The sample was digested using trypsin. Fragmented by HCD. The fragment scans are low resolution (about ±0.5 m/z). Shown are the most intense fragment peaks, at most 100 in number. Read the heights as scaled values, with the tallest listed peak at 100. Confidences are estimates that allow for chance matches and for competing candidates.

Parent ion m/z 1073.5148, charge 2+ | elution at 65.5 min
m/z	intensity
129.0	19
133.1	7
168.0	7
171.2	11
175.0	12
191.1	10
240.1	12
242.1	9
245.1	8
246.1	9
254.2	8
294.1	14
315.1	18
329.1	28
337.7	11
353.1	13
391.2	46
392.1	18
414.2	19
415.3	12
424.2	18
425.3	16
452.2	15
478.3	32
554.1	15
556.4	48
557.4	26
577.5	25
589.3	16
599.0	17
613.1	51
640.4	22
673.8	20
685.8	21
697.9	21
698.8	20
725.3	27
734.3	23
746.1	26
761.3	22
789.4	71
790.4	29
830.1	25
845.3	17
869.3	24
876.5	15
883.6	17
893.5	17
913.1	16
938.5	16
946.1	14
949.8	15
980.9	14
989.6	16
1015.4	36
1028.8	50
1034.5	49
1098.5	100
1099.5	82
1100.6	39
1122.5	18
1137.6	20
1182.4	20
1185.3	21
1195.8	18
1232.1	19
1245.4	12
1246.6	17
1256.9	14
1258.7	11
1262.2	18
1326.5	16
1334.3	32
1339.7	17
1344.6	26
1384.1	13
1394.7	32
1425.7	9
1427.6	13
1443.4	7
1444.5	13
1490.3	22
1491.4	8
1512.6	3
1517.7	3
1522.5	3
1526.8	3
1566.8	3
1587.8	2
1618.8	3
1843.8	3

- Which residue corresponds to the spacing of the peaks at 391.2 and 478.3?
  Measured gap 87.1 versus residue mass 87.0: a match to serine (S).

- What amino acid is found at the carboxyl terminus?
  Lysine (K)

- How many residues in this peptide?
  A total of 20 residues.

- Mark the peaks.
  294.1 = y2 +M[Oxidation]K, 391.2 = y3 +P, 478.3 = y4 +S, 577.5 = y5 +V, 789.4 = y7 +PD, 1098.5 = y10 +PPD, 171.2 = b2 +AV, 242.1 = b3 +A, 329.1 = b4 +S, 556.4 = b6 +LN, 129.0 = y1-H2O, 424.2 = b5-H2O, 640.4 = b7-NH3, 883.6 = b9-H2O, 1339.7 = b13-H2O, 790.4 = y7 iso1, 1099.5 = y10 iso1

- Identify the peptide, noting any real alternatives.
  AVASLNTPFM[Oxidation]PPDPDVSPM[Oxidation]K (confidence 99%)

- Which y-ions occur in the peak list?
  y2, y3, y4, y5, y7 and y10.

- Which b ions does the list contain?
  b2, b3, b4 and b6.

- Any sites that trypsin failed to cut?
  Zero.

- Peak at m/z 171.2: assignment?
  The annotation at m/z 171.2 is b2, which stands for the first 2 residues (AV), charge 1+.